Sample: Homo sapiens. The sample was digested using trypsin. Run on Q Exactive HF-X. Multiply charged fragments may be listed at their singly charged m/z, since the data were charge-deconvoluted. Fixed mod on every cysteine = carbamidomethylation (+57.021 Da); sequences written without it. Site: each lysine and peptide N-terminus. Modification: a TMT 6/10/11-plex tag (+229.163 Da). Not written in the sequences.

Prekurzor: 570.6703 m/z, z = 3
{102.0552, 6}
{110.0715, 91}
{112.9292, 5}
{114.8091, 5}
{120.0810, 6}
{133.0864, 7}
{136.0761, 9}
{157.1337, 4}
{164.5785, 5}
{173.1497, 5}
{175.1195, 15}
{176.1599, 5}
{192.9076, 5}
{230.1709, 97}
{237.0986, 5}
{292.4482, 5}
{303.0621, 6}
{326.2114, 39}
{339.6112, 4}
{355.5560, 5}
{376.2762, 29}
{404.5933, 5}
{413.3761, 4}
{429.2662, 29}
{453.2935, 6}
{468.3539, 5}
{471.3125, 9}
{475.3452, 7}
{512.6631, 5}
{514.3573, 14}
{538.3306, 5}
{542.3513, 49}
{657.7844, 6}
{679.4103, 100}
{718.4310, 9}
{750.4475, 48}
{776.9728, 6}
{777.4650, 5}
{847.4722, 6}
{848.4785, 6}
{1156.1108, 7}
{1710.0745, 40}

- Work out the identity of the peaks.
  immonium E 102.0552; immonium H 110.0715; cleaved tag 230.1709; y(1) 376.2762; b(2) 429.2662; y(2) 475.3452; a(3) 514.3573; b(3) 542.3513; b(4) 679.4103; y(5) 718.4310; b(5) 750.4475; y(6) 847.4722; y(6) M+1 848.4785

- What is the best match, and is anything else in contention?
  * AQIHALEGGEVK | 0.99

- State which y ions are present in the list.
  y1, y2, y5 and y6.

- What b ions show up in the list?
  b2, b3, b4 and b5.

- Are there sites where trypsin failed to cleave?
  No missed cleavages.